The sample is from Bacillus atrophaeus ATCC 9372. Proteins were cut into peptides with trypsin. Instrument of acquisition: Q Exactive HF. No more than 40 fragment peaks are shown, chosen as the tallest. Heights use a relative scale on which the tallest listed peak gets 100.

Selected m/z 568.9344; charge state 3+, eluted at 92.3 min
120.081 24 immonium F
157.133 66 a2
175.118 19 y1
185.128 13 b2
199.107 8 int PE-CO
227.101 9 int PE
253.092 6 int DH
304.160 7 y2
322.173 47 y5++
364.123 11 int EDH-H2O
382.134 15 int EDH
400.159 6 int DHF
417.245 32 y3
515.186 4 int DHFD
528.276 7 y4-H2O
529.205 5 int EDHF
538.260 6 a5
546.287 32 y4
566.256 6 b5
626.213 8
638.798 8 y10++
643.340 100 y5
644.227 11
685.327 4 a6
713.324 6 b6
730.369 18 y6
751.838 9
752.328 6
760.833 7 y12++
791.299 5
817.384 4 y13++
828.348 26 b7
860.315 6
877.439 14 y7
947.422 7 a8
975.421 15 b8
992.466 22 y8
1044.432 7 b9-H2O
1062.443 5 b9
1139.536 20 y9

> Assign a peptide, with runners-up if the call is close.
AIEDHFDFSPELER
Confidence in the match: 99%

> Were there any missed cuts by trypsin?
No site was missed.

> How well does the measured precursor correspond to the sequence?
A theoretical m/z of 568.9336 puts the error at +1.3 ppm.

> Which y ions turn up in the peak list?
y1, y2, y3, y4, y5, y6, y7, y8, y9, y10, y12 and y13.

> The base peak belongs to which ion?
Ion y5 is the peak at m/z 643.340: the last 5 residues (PELER), charge 1+.